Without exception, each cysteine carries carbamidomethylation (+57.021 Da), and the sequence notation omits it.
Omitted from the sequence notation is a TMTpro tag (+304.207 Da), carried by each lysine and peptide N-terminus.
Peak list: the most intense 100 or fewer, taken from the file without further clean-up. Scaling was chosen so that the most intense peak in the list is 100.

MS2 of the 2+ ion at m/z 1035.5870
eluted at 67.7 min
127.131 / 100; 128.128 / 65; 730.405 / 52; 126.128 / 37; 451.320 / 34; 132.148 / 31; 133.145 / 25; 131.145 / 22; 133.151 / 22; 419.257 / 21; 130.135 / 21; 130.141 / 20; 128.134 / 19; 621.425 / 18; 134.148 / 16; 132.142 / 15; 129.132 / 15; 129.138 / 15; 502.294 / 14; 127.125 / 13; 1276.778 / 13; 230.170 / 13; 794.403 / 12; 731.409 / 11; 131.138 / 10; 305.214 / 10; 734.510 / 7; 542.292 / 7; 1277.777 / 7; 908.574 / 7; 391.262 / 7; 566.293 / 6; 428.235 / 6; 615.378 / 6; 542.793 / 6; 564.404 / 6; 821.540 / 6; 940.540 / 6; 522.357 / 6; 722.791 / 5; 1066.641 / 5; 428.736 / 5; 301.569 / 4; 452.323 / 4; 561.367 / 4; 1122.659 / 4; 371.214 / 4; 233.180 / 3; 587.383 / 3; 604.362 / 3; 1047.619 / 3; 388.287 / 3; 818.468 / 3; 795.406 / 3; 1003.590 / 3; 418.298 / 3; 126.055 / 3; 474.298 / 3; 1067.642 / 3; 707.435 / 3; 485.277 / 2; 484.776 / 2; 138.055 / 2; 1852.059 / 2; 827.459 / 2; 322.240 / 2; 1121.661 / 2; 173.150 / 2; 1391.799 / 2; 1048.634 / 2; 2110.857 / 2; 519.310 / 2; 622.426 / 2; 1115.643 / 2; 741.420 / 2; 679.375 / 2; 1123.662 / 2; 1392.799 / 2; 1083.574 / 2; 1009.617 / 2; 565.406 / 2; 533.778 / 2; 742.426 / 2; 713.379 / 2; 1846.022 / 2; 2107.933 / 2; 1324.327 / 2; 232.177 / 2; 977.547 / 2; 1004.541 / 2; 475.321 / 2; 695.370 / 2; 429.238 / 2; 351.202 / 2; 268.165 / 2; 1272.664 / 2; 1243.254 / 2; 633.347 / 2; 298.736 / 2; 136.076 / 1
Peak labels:
451.320	y1 +K
564.404	y2 +L
621.425	y3 +G
734.510	y4 +L
821.540	y5 +S
908.574	y6 +S
1009.617	y7 +T
1066.641	y8 +G
1276.778	y10 +PL
1391.799	y11 +D
419.257	b1 +N
566.293	b2 +M[+15.9949]
679.375	b3 +I
794.403	b4 +D
1004.541	b6 +PL
502.294	b2-CH4SO
615.378	b3-CH4SO
730.405	b4-CH4SO
827.459	b5-CH4SO
940.540	b6-CH4SO
391.262	a1
1003.590	p-CH4SO++
268.165	int. PLG
305.214	tag ion
126.128	reporter
127.125	reporter
127.131	reporter
128.128	reporter
128.134	reporter
129.132	reporter
129.138	reporter
130.135	reporter
130.141	reporter
131.138	reporter
131.145	reporter
132.142	reporter
132.148	reporter
133.145	reporter
133.151	reporter
134.148	reporter
452.323	y1 M+1
565.406	y2 M+1
622.426	y3 M+1
731.409	b4-CH4SO M+1
795.406	b4 M+1
1067.642	y8 M+1
1277.777	y10 M+1
1392.799	y11 M+1
First choice: NM[+15.9949]IDPLGTSSLGLK - high, 99%
Intensity explained: 83% | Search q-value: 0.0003 | From protein: Sodium- and chloride-dependent glycine transporter 2 (Slc6a5, P58295) | Species: Rattus norvegicus | Observed mass: 2069.159 Da | Stretches of unproven order: P5-L6

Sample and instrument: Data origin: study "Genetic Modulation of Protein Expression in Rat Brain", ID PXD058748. Sample: Rattus norvegicus. Sample conditions: material: whole brain. Protein digestion was performed with trypsin. Acquired on Orbitrap Fusion with HCD.